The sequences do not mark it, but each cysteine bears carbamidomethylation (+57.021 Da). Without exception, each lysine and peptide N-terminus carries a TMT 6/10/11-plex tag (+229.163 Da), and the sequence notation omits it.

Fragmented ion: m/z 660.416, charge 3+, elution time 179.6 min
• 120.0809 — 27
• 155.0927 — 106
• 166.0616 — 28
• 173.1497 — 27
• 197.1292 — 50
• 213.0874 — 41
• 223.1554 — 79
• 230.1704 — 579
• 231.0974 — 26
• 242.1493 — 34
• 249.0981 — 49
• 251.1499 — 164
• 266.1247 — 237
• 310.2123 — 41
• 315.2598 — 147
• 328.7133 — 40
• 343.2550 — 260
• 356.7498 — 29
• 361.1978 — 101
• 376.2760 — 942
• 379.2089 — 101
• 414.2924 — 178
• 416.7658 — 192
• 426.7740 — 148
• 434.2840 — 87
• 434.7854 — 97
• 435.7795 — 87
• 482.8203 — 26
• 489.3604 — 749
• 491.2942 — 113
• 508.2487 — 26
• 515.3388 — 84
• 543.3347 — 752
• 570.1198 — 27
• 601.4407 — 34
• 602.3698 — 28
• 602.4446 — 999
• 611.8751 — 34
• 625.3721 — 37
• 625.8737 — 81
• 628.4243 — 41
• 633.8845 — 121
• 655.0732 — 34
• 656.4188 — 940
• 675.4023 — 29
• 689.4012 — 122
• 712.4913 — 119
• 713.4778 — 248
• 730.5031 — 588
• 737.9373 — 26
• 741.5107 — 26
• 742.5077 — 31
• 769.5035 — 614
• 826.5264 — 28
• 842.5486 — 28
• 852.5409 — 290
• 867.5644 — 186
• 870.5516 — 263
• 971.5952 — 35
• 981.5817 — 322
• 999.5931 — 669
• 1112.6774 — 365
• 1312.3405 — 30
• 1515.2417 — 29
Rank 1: IAELLTELHQLIK
Estimated probability: 99%
PTMs: only the fixed ones | Calculated monoisotopic mass: 1978.2232 Da | Bonds covered: 12 of 12 | Taxon: Homo sapiens | Measured neutral mass: 1978.226 Da | Order not fixed by the main ion series: none
Assigned peaks: 602.4446 [y3], 376.2760 [y1], 656.4188 [b4], 543.3347 [b3], 489.3604 [y2], 999.5931 [b7], 769.5035 [b5], 730.5031 [y4], 230.1704 [whole tag], 1112.6774 [b8], 981.5817 [b7-H2O], 852.5409 [b6-H2O], 870.5516 [b6], 343.2550 [b1], 713.4778 [y4-NH3], 266.1247 [HQ internal], 867.5644 [y5], 414.2924 [b2], 251.1499 [LH internal], 315.2598 [a1], 689.4012 [b10++], 712.4913 [y4-H2O], 379.2089 [LHQ internal], 434.2840 [y5++], 515.3388 [a3], 223.1554 [LH-CO internal], 213.0874 [TE-H2O internal], 628.4243 [a4], 625.3721 [b9++], 971.5952 [a7], 242.1493 [QL internal], 508.2487 [ELHQ internal], 231.0974 [TE internal], 741.5107 [a5]

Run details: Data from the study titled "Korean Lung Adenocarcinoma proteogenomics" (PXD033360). In terms of species, the sample is from Homo sapiens. Experimental condition: material: lung tissue; clinical group: never-smoker lung adenocarcinoma without EGFR or ALK alteration; extract: tryptic peptides, high-pH reversed-phase fraction, global proteome; fraction: 4. The proteins had been digested by trypsin. MS/MS on Q Exactive, fragmentation by HCD.